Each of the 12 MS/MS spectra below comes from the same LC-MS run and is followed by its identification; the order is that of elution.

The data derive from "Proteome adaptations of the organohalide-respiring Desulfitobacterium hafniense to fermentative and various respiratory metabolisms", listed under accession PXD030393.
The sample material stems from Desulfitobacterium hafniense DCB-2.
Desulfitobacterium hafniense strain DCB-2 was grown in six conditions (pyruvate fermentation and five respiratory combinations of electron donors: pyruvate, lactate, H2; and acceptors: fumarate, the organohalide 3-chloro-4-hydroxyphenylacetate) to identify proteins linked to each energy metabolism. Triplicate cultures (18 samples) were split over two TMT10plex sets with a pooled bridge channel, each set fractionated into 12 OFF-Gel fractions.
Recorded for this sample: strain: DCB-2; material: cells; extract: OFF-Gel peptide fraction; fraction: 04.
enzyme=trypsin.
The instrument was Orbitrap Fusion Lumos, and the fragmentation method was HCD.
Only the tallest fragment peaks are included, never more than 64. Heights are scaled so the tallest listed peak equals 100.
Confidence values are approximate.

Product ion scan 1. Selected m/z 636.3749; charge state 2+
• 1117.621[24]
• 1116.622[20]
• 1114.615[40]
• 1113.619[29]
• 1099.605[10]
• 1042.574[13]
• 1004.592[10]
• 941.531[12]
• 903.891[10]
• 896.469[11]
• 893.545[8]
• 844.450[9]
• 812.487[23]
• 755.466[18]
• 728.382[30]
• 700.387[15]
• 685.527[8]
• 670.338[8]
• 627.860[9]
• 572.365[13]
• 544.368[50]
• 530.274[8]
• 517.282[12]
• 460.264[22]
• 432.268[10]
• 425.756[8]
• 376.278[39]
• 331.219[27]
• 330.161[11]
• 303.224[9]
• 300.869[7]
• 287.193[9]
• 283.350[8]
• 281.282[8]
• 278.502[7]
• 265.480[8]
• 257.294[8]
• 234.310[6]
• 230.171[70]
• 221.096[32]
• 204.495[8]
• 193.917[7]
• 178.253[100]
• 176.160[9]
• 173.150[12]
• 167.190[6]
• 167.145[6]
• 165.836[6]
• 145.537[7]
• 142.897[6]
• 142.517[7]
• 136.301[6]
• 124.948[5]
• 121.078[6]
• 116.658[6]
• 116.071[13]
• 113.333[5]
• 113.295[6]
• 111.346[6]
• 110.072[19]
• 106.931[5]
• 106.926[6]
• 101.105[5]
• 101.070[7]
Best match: [TMT6plex]-TEGPNPAK[TMT6plex], 95%
Interpreted peaks:
cleaved tag 230.171
y(3) 544.368
y(1) 376.278
b(5) 728.382
b(1) 331.219
y(6) 812.487
b(2) 460.264
y(5) 755.466
a(5) 700.387
y(7) 941.531
b(3) 517.282
b(7) 896.469
a(2) 432.268
p-NH3++ 627.860
a(1) 303.224

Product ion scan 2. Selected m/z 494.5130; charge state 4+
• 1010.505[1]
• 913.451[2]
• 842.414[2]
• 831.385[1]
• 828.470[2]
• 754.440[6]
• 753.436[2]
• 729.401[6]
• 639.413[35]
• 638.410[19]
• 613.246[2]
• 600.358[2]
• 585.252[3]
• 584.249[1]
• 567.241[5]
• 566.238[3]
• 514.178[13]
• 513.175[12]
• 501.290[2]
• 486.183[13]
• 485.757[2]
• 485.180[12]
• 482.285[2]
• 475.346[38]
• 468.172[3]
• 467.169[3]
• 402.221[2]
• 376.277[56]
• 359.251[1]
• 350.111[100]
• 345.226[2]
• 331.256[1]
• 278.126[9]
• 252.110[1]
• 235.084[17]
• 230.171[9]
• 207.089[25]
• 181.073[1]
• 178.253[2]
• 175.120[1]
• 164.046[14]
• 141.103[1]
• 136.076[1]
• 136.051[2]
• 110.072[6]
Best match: [TMT6plex]-GDVVEVHPAGSSEHAVR, 90%
Interpreted peaks:
cleaved tag 230.171
imm H 110.072
b(5) 729.401
b(3) 501.290
b(2) 402.221
y(9) 913.451
b(6) 828.470
b(4) 600.358
y(4) 482.285
y(8) 842.414
y(3) 345.226
y(1) 175.120
y(10) 1010.505

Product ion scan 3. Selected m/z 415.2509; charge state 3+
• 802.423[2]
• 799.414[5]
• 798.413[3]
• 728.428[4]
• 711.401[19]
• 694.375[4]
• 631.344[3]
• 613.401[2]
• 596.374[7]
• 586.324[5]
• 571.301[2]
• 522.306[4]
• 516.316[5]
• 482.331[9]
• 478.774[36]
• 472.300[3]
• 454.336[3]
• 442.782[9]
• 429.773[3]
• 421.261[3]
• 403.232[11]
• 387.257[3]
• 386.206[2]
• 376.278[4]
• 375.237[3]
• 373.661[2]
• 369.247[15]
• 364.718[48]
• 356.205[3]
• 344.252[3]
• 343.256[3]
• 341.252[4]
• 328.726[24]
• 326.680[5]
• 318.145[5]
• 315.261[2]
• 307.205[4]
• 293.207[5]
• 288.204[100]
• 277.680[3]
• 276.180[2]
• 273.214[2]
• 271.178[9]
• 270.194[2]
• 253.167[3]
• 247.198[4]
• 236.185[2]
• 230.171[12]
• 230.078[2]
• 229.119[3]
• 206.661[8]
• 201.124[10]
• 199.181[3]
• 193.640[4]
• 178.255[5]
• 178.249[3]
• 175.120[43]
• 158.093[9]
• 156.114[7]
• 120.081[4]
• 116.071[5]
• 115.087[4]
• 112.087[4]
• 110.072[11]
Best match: [TMT6plex]-RLNDLDIR, 99%
Interpreted peaks:
y(2) 288.204
b(4)++ 364.718
y(1) 175.120
b(6)++ 478.774
b(4)-NH3 711.401
cleaved tag 230.171
y(3) 403.232
internal-DL-CO 201.124
b(2)-NH3 482.331
y(2)-NH3 271.178
y(1)-NH3 158.093
b(3)-NH3 596.374
y(4) 516.316
b(4) 728.428
imm R-NH3 112.087
b(3)++ 307.205
b(1)++ 193.640
b(5)++ 421.261
internal-DL 229.119
y(5) 631.344
b(4)-NH3++ 356.205
b(3) 613.401
internal-ND 230.078
y(3)-NH3 386.206
y(2)-H2O 270.194

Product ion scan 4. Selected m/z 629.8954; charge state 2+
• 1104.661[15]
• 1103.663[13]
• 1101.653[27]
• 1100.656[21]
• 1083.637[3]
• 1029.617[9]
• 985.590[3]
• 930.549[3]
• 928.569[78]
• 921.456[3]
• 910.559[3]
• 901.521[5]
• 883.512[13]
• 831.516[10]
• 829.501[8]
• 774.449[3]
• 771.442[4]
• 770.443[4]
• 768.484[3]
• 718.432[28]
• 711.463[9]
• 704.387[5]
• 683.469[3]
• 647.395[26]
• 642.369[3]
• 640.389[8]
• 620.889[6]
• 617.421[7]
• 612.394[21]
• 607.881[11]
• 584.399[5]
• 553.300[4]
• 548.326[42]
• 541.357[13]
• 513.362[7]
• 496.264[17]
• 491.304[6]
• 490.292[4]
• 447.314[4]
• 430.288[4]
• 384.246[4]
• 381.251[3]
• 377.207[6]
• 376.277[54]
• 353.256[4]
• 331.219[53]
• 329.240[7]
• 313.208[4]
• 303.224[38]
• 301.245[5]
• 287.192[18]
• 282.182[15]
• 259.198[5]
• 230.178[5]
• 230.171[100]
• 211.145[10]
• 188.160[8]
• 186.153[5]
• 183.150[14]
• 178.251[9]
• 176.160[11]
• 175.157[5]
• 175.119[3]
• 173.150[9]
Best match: [TMT6plex]-TPLAVGDK[TMT6plex], 99%
Interpreted peaks:
cleaved tag 230.171
y(7) 928.569
y(1) 376.277
b(1) 331.219
y(3) 548.326
a(1) 303.224
y(5) 718.432
y(4) 647.395
b(4) 612.394
internal-PLA 282.182
internal-PL-CO 183.150
b(3) 541.357
b(7) 883.512
internal-PL 211.145
y(6) 831.516
b(5) 711.463
a(3) 513.362
p-H2O++ 620.889
y(2) 491.304
a(4) 584.399
internal-PLAVGD 553.300
y(7)-H2O 910.559
internal-PLAV 381.251
a(5) 683.469
b(6) 768.484

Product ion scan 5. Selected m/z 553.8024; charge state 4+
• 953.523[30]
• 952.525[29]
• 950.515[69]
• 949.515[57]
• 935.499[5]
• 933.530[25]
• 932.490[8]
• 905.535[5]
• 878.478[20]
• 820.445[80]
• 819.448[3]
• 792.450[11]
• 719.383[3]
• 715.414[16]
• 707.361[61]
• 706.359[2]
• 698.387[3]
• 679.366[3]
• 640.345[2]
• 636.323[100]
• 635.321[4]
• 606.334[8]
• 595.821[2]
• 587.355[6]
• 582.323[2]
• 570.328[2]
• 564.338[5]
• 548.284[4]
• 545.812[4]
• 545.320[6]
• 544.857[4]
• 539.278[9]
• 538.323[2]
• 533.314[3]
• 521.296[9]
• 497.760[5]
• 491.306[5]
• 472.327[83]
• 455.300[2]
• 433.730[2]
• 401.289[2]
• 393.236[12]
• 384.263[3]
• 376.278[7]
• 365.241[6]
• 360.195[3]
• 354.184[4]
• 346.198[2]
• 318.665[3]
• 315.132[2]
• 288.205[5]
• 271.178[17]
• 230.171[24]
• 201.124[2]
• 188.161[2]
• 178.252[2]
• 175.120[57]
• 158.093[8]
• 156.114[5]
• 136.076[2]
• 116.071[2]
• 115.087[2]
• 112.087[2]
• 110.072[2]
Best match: [TMT6plex]-HSQHFQTIAVDIDDK[TMT6plex], 90%
Interpreted peaks:
cleaved tag 230.171
b(7)-H2O++ 539.278
y(3) 606.334
y(1) 376.278
y(2) 491.306
b(6)++ 497.760
b(7)++ 548.284
b(4) 719.383
b(4)++ 360.195
b(3) 582.323
b(9)++ 640.345
b(5)++ 433.730
b(8)-H2O++ 595.821
imm H 110.072

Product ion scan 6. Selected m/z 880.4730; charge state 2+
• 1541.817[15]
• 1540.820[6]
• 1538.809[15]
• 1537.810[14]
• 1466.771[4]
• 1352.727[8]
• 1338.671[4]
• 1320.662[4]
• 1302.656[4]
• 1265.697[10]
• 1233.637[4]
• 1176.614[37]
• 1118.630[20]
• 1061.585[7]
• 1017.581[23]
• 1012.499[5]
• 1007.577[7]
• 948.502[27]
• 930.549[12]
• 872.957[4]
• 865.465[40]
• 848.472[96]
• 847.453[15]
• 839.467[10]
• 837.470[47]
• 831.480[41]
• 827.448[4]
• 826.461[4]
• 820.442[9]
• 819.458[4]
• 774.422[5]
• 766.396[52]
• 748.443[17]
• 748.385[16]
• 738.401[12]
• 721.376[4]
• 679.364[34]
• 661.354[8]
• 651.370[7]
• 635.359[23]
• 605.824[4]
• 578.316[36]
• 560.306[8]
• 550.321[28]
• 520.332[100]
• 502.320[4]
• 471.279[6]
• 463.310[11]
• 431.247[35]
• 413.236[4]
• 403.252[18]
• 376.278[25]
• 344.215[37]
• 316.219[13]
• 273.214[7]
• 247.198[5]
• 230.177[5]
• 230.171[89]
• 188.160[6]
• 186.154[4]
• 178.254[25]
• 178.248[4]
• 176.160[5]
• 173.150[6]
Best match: [TMT6plex]-NSFTSVM[Oxidation]IDGSK[TMT6plex], 99%
Interpreted peaks:
y(3) 520.332
p-CH4SO++ 848.472
cleaved tag 230.171
b(5) 766.396
a(6) 837.470
y(6)-CH4SO 831.480
b(6) 865.465
b(9)-CH4SO 1176.614
b(1) 344.215
b(3) 578.316
b(2) 431.247
b(4) 679.364
a(3) 550.321
b(7)-CH4SO 948.502
y(1) 376.278
y(8)-CH4SO 1017.581
y(4) 635.359
y(9)-CH4SO 1118.630
a(2) 403.252
y(5) 748.443
b(5)-H2O 748.385
b(6)-H2O 847.453
a(1) 316.219
a(5) 738.401
y(7)-CH4SO 930.549
y(2) 463.310
y(10)-CH4SO 1265.697
b(3)-H2O 560.306
y(11)-CH4SO 1352.727
b(4)-H2O 661.354
a(4) 651.370
b(8)-CH4SO 1061.585
b(7) 1012.499
b(10)-CH4SO 1233.637
b(11)-CH4SO 1320.662
b(2)-H2O 413.236
y(3)-H2O 502.320

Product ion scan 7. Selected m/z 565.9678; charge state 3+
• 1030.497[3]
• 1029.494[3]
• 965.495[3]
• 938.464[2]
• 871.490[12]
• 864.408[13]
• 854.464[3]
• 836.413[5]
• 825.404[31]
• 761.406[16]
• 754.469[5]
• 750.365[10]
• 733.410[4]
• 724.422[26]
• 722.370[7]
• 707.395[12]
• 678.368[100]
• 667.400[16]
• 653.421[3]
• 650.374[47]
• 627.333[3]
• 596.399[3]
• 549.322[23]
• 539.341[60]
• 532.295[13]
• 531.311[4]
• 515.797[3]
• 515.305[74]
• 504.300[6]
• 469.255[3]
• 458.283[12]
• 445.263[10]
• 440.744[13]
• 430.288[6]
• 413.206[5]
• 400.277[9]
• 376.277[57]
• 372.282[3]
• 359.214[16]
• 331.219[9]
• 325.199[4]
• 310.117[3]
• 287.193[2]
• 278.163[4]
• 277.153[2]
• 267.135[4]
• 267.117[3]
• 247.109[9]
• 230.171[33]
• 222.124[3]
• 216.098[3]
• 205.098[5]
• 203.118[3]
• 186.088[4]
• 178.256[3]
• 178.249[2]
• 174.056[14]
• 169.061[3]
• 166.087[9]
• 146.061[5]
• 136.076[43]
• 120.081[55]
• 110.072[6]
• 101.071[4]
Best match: [TMT6plex]-EVGYM[Oxidation]FGQYK[TMT6plex], 99%
Interpreted peaks:
b(4) 678.368
b(3) 515.305
y(2) 539.341
y(1) 376.277
imm F 120.081
y(3)-NH3 650.374
imm Y 136.076
cleaved tag 230.171
b(5) 825.404
y(4) 724.422
b(5)-CH4SO 761.406
y(3) 667.400
b(1) 359.214
b(2) 458.283
y(4)-NH3 707.395
y(5) 871.490
a(1) 331.219
a(2) 430.288
internal-FG 205.098
internal-GQ 186.088
imm Q 101.071
b(7) 13C 1030.497
y(5)-NH3 854.464
b(7)-CH4SO 965.495
b(7) 1029.494

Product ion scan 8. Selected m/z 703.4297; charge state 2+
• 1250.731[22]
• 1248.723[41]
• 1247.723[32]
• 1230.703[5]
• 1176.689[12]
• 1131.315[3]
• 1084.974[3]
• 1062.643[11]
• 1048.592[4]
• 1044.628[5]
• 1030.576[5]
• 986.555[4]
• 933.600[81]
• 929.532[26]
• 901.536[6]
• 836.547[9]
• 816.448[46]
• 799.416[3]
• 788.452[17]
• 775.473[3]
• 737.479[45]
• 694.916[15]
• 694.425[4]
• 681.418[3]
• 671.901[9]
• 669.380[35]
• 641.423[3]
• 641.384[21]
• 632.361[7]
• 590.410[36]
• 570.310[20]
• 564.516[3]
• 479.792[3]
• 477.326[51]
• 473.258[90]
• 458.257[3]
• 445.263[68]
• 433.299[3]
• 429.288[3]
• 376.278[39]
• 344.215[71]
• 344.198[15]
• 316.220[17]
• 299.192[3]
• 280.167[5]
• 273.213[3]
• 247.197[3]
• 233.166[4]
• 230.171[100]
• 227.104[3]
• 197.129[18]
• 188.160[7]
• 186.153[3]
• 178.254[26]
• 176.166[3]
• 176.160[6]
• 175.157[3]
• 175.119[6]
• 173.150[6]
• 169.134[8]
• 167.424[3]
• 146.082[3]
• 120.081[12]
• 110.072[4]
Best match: [TMT6plex]-NEPVFITK[TMT6plex], 99%
Interpreted peaks:
cleaved tag 230.171
b(2) 473.258
y(6) 933.600
b(1) 344.215
a(2) 445.263
y(2) 477.326
b(5) 816.448
y(4) 737.479
y(1) 376.278
y(3) 590.410
b(4) 669.380
b(6) 929.532
a(4) 641.384
b(3) 570.310
internal-PV 197.129
a(1) 316.220
a(5) 788.452
internal-PVF 344.198
p-NH3++ 694.916
imm F 120.081
y(7) 1062.643
y(5) 836.547
internal-PV-CO 169.134
a(6) 901.536
y(7)-H2O 1044.628
b(7) 1030.576
p-H2O++ 694.425
b(5)-NH3 799.416
internal-EP 227.104

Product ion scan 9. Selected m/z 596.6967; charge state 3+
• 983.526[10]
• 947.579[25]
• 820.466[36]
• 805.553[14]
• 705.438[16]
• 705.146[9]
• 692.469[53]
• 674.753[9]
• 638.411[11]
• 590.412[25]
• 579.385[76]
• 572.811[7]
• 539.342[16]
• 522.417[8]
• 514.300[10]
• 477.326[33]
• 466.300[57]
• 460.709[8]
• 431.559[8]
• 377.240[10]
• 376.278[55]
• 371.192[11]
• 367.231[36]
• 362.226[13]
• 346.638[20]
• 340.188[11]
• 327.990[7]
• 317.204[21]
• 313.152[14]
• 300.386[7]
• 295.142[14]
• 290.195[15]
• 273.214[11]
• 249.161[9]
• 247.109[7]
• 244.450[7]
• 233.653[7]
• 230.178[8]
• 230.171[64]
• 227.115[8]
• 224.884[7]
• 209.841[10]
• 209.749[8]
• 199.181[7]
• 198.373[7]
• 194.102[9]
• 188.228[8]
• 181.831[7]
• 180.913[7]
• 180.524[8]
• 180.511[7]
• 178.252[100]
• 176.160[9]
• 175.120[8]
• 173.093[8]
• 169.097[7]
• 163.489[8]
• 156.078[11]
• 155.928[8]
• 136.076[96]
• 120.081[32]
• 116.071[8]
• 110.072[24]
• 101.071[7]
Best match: [TMT6plex]-HVLIIYDDLTK[TMT6plex], 99%
Interpreted peaks:
imm Y 136.076
b(3) 579.385
cleaved tag 230.171
b(2) 466.300
y(1) 376.278
b(4) 692.469
y(5) 820.466
b(1) 367.231
y(2) 477.326
y(3) 590.412
imm H 110.072
y(4) 705.438
b(3)++ 290.195
b(5) 805.553
y(6) 983.526
b(2)++ 233.653

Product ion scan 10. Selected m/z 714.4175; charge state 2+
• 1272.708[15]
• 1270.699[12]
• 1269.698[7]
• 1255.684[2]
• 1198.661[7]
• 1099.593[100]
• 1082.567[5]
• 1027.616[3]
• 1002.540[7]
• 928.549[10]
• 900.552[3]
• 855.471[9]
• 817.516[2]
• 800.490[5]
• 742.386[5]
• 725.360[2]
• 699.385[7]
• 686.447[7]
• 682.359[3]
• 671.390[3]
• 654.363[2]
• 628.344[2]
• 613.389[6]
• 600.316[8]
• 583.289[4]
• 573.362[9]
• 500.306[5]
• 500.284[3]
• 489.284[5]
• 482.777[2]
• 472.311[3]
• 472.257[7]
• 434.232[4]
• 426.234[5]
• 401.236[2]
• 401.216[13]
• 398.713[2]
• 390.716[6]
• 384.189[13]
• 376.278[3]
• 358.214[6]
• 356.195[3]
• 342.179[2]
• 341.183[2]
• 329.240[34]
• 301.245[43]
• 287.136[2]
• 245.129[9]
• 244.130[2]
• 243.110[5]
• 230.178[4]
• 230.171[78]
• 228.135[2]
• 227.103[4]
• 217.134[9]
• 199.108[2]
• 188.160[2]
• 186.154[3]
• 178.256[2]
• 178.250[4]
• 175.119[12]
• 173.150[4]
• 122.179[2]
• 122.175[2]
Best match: [TMT6plex]-VPFLNQVPER, 99%
Interpreted peaks:
y(9) 1099.593
cleaved tag 230.171
a(1) 301.245
b(1) 329.240
y(3)-NH3 384.189
y(3) 401.216
y(1) 175.119
b(6) 928.549
internal-PF 245.129
internal-PF-CO 217.134
b(3) 573.362
y(7) 855.471
internal-PFLNQ 600.316
internal-PFLNQV 699.385
y(8) 1002.540
internal-PFLN 472.257
b(4) 686.447
internal-PFL 358.214
y(6) 742.386
b(5) 800.490
internal-NQ 243.110
y(9)-NH3 1082.567
internal-PE 227.103
b(7) 1027.616
internal-LNQ 356.195
y(4) 500.284
a(6) 900.552
internal-NQV 342.179
internal-PE-CO 199.108
y(6)-NH3 725.360
internal-LN 228.135
y(2)-NH3 287.136
y(5) 628.344

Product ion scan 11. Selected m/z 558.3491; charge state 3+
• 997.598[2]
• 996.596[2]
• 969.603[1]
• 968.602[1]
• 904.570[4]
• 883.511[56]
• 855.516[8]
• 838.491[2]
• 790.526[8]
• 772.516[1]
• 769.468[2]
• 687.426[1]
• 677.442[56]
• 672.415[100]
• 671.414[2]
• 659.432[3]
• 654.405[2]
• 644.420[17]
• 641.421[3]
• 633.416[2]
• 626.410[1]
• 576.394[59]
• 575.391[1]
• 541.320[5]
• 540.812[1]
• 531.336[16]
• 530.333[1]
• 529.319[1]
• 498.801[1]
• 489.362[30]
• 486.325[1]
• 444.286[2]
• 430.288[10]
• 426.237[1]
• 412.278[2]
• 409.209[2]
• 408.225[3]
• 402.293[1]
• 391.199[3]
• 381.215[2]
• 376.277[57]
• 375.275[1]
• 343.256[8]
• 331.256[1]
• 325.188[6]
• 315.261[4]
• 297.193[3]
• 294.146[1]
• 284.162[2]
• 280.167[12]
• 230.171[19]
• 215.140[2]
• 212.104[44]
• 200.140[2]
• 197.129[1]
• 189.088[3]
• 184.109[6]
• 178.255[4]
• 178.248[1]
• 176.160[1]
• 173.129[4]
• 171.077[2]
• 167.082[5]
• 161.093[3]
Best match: [TMT6plex]-LSEIPNITSIK[TMT6plex], 99%
Interpreted peaks:
b(4) 672.415
y(3) 576.394
y(1) 376.277
b(6) 883.511
y(4) 677.442
internal-PN 212.104
y(2) 489.362
cleaved tag 230.171
a(4) 644.420
a(3) 531.336
b(2) 430.288
b(1) 343.256
a(6) 855.516
y(5) 790.526
internal-PN-CO 184.109
internal-IPN 325.188
b(3)-H2O 541.320
a(1) 315.261
y(6) 904.570
internal-TS-CO 161.093
internal-TS 189.088
y(4)-H2O 659.432
b(5) 769.468
internal-TS-H2O 171.077
internal-IT 215.140
b(4)-H2O 654.405
b(2)-H2O 412.278
b(7) 996.596
a(7) 13C 969.603
y(5)-H2O 772.516
a(7) 968.602
a(2) 402.293
internal-PNIT 426.237
internal-IT-H2O 197.129

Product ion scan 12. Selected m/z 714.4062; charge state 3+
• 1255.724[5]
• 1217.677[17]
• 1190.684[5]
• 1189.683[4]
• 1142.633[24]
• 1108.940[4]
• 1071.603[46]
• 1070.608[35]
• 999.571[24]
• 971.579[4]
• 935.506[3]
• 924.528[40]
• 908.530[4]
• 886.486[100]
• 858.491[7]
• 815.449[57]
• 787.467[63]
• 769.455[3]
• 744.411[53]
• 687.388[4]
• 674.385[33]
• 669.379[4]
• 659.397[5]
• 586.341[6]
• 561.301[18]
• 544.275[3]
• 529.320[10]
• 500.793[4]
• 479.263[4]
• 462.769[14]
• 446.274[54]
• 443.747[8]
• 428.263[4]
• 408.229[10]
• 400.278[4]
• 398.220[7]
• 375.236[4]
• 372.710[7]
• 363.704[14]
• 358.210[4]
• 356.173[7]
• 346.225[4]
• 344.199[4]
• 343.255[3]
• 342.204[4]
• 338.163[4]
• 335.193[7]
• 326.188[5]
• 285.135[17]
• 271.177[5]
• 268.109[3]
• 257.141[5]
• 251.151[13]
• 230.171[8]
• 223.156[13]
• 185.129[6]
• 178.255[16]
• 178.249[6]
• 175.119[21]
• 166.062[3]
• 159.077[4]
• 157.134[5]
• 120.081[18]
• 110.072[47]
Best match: [TMT6plex]-LGEGTGAAIAFHLLDASIR, 99%
Interpreted peaks:
b(8) 886.486
y(7) 787.467
b(7) 815.449
y(4) 446.274
b(6) 744.411
imm H 110.072
y(9) 1071.603
y(8) 924.528
b(10) 1070.608
y(6) 674.385
y(10) 1142.633
b(9) 999.571
y(1) 175.119
y(5) 561.301
imm F 120.081
b(11) 1217.677
internal-FH 285.135
y(8)++ 462.769
internal-HL 251.151
internal-HL-CO 223.156
b(3) 529.320
cleaved tag 230.171
a(8) 858.491
internal-FHL 398.220
internal-AFH 356.173
b(4) 586.341
internal-AI 185.129
internal-FH-CO 257.141
internal-AI-CO 157.134
y(11) 1255.724
y(2)-NH3 271.177
a(11) 13C 1190.684
a(5) 659.397
y(4)-H2O 428.263
y(3) 375.236
b(5) 687.388
internal-GT 159.077
b(2) 400.278
y(3)-NH3 358.210
internal-HLLD 479.263
a(11) 1189.683
internal-LLD 342.204
a(9) 971.579
b(5)-H2O 669.379
y(5)-NH3 544.275
b(1) 343.255
y(7)-H2O 769.455